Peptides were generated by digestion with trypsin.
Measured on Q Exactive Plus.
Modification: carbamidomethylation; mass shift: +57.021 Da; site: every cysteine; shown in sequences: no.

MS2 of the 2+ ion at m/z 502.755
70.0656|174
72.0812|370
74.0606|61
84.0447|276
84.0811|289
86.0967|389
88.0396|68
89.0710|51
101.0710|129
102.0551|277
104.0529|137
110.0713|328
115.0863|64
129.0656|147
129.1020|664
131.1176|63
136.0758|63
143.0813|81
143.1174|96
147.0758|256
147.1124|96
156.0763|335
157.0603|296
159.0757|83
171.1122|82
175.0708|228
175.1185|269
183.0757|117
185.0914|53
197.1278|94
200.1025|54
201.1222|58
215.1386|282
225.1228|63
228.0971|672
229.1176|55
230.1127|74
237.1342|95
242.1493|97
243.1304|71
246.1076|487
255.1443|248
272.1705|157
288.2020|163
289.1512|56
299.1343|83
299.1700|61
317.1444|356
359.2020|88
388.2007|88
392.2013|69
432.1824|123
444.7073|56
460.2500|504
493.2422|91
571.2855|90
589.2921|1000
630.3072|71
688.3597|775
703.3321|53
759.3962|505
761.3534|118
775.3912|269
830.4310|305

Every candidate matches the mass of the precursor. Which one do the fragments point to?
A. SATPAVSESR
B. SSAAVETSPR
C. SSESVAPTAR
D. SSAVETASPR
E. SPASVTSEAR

The answer is B.

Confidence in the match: 99%
Assignments: 70.0656 = P immonium | 72.0812 = V immonium | 74.0606 = T immonium | 84.0447 = E-H2O immonium | 102.0551 = E immonium | 115.0863 = internal-AA-CO | 143.0813 = internal-AA | 143.1174 = internal-AV-CO | 147.0758 = a2 | 157.0603 = b2-H2O | 159.0757 = internal-SA | 171.1122 = internal-AV | 175.0708 = b2 | 175.1185 = y1 | 185.0914 = internal-SP | 201.1222 = internal-VE-CO | 228.0971 = b3-H2O | 229.1176 = internal-VE | 230.1127 = internal-SAA | 242.1493 = internal-AAV | 246.1076 = b3 | 255.1443 = y2-NH3 | 272.1705 = y2 | 289.1512 = a4 | 299.1343 = b4-H2O | 317.1444 = b4 | 359.2020 = y3 | 460.2500 = y4 | 571.2855 = y5-H2O | 589.2921 = y5 | 688.3597 = y6 | 759.3962 = y7 | 830.4310 = y8